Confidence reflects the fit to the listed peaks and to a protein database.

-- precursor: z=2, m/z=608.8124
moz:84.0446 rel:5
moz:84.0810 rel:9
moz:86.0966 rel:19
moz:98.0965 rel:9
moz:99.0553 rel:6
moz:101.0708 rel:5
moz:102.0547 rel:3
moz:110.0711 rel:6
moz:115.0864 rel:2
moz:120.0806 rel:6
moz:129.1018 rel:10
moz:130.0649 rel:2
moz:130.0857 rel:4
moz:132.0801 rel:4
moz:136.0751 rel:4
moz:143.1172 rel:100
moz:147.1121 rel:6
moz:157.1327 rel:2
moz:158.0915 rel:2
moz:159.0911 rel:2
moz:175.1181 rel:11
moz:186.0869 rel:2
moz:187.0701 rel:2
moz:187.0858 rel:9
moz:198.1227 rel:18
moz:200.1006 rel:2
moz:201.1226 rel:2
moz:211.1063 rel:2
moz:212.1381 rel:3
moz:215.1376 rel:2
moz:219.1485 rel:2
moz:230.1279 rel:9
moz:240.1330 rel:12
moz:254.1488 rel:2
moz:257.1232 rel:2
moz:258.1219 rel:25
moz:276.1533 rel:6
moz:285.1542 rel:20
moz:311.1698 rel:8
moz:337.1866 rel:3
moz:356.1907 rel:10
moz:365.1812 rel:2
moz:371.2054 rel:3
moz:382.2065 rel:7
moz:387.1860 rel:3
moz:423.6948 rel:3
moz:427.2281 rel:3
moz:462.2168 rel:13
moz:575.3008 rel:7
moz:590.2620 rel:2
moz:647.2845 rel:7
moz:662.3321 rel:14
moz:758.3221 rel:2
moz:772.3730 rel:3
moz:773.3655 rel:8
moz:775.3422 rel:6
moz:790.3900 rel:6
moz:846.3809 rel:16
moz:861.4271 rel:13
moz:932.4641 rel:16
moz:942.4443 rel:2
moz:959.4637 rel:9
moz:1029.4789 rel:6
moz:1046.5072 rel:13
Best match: (+57.02)-INAAQSLGEEK
Match confidence: fairly high, 85%
Mods: carbamidomethylation on the N-terminus
Calculated mass: 1215.6095 Da
Precursor mass error: +0.6 ppm
Intensity explained: 60%
Bonds covered: 9 of 10
Protein match: Mitochondrial phosphate carrier protein (PTTT1_LOCUS47326, A0A8J9SF90)
Position in protein: 48-58
Species: Phaeodactylum tricornutum
Measured neutral mass: 1215.610 Da
Order taken from the database: G8-E9
Fragment matches: E-H2O immonium (84.04) | K-NH3 immonium (84.08) | L/I immonium (86.10) | Q immonium (101.07) | E immonium (102.05) | y1-H2O (129.10) | y1-NH3 (130.09) | a1 (143.12) | y1 (147.11) | internal NA-CO (158.09) | internal NA (186.09) | internal GE (187.07) | internal AQ (200.10) | internal SL (201.12) | internal NAA (257.12) | y2 (276.15) | b2 (285.15) | b3 (356.19) | y3-H2O (387.19) | b4 (427.23) | y4 (462.22) | y5 (575.30) | y6 (662.33) | y7-H2O (772.37) | y7-NH3 (773.37) | y7 (790.39) | y8 (861.43) | y9 (932.46) | y10-NH3 (1029.48) | y10 (1046.51)

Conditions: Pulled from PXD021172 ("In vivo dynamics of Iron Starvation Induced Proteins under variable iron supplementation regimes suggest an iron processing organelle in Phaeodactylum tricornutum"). The sample derives from Phaeodactylum tricornutum. Protein digestion was performed with trypsin. MS instrument: Q Exactive Plus.